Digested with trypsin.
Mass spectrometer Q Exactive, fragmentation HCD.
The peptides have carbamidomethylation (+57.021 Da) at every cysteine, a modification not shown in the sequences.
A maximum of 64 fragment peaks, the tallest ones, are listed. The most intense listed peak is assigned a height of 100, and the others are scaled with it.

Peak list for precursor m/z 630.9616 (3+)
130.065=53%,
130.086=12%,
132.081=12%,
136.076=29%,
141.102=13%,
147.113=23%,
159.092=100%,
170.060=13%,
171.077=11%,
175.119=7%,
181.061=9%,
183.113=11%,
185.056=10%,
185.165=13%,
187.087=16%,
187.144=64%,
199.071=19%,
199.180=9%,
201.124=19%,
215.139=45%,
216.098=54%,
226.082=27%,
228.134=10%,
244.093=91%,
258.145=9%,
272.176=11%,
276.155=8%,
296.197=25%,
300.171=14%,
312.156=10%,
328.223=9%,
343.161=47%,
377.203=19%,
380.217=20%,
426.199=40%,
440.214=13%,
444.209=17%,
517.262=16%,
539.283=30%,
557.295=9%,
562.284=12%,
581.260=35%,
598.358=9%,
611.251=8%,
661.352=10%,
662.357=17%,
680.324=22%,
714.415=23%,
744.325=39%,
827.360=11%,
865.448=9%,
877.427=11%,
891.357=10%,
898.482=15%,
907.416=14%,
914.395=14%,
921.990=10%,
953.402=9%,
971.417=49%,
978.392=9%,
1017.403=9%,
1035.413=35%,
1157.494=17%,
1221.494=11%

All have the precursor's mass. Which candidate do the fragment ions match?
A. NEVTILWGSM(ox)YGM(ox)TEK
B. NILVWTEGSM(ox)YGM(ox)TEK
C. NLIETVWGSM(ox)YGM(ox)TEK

Choose A, NEVTILWGSM(ox)YGM(ox)TEK. Per candidate, the matched b and y ions number 14 for A, 9 for B and 11 for C.

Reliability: secure
Peak labels:
y1: 147.113
y2: 276.155
y3: 377.203
y5: 581.260
y6: 744.325
y7: 891.357
y8: 978.392
y9: 1035.413
y10: 1221.494
y10(2+): 611.251
b2: 244.093
b3: 343.161
b4: 444.209
b5: 557.295
y1-17: 130.086
y2-18: 258.145
y5-64: 517.262
y6-64: 680.324
y7-64: 827.360
y8-64: 914.395
y9-64: 971.417
y9-18: 1017.403
y10-64: 1157.494
b2-18: 226.082
b4-18: 426.199
b5-18: 539.283
a2: 216.098
internal VT-18: 183.113
internal TI-28: 187.144
internal VT: 201.124
internal TI: 215.139
internal LW-28: 272.176
internal LW: 300.171
internal TIL: 328.223
immonium Y: 136.076
immonium W: 159.092